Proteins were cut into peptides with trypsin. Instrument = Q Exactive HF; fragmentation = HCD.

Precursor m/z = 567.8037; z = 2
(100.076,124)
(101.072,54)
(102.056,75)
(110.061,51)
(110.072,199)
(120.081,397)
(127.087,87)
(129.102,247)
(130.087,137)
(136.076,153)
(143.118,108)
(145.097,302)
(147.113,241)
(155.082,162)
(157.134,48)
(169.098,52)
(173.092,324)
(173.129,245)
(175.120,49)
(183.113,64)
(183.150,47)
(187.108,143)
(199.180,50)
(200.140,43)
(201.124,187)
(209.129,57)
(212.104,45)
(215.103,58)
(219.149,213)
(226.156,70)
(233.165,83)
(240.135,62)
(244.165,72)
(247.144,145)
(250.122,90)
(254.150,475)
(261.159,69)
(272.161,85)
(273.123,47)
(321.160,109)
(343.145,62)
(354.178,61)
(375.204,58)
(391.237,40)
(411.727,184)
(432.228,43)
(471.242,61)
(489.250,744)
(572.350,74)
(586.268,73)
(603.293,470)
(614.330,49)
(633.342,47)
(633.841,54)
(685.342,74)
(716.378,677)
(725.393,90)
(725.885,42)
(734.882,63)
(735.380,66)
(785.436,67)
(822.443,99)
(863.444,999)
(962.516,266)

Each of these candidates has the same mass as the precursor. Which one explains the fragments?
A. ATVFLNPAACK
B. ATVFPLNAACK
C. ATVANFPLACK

A.

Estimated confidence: secure, 99%
Interpreted peaks:
863.444: y8
489.250: y5
716.378: y7
254.150: b3-H2O
603.293: y6
120.081: immonium F
173.092: b2
145.097: a2
962.516: y9
129.102: y1-H2O
173.129: int(TV-CO)
147.113: y1
219.149: int(VF-CO)
201.124: int(TV)
155.082: b2-H2O
247.144: int(VF)
130.087: y1-NH3
321.160: y3
250.122: y2
725.393: b7-H2O
272.161: b3
233.165: int(FL-CO)
586.268: y6-NH3
244.165: a3
261.159: int(FL)
183.113: int(TV-H2O)
343.145: int(PAAC)
240.135: int(PAA)
354.178: int(NPAA)
375.204: int(FLN)
169.098: int(PA)
212.104: int(NP)
432.228: y8++